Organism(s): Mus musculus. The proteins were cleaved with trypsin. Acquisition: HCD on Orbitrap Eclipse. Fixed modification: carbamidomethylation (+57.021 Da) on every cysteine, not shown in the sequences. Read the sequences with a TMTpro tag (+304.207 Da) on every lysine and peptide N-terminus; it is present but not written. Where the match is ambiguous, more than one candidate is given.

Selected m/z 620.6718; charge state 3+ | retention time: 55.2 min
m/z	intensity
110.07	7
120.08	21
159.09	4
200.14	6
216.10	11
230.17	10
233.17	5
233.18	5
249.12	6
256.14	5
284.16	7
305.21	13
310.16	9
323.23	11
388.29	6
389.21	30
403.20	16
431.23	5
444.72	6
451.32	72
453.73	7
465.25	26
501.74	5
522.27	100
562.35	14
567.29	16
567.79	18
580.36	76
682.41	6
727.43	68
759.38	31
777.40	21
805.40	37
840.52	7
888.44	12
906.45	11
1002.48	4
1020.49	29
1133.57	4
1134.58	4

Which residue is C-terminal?
It is lysine (K).

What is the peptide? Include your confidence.
CGPWTNLFEK
Confidence in the match: 0.99

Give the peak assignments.
120.08	immonium F
159.09	immonium W
216.10	int(TN)
305.21	tag ion
451.32	y1
465.25	b1
522.27	b2
562.35	y2-H2O
580.36	y2
727.43	y3
759.38	int(PWTNLF)
777.40	a4
805.40	b4
840.52	y4
888.44	b5-H2O
906.45	b5
1002.48	b6-H2O
1020.49	b6
1133.57	b7
1134.58	b7 isotope